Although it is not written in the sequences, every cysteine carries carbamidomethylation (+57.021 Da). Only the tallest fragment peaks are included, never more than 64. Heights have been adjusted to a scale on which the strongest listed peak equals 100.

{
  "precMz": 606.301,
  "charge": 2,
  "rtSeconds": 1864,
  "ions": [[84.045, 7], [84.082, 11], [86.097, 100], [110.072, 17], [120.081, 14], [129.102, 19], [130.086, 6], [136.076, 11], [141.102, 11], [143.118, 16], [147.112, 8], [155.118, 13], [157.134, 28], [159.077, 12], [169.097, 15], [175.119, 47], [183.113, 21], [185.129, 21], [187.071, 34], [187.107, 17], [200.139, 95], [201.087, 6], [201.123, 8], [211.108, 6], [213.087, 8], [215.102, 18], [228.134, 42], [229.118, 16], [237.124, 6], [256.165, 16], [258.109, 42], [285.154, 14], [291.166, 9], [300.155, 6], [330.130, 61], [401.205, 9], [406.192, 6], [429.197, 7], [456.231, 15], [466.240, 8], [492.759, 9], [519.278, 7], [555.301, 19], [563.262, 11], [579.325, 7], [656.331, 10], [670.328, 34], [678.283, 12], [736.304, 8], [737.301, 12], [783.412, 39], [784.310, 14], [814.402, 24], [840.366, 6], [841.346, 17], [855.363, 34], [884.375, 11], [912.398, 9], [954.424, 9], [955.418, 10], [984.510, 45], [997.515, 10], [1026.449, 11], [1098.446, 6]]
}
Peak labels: 175.119 -> y1, 456.231 -> y4, 555.301 -> y5, 670.328 -> y6, 783.412 -> y7, 997.515 -> y9, 215.102 -> b2, 330.130 -> b3, 429.197 -> b4, 187.107 -> a2, 401.205 -> a4, 86.097 -> imm L/I, 110.072 -> imm H
Possible peptides:
  VDDVLN[+0.9840]VSGHR (secure)
Chemical formula: C50H82N16O19; Calculated mass: 1210.5942 Da; Explained intensity: 33%; Cleavages seen: 7 of 10; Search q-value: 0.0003; Protein: Acetyl-coenzyme A synthetase (acsA, Q1D030); Organism: Myxococcus xanthus; Measured neutral mass: 1210.587 Da; Residues the ladder does not order: V1-D2, S8-H10

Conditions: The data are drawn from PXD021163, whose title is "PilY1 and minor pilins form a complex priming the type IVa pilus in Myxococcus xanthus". The biological material was derived from Myxococcus xanthus DK 1622. Protein digestion was performed with trypsin. Note that the instrument was Q Exactive.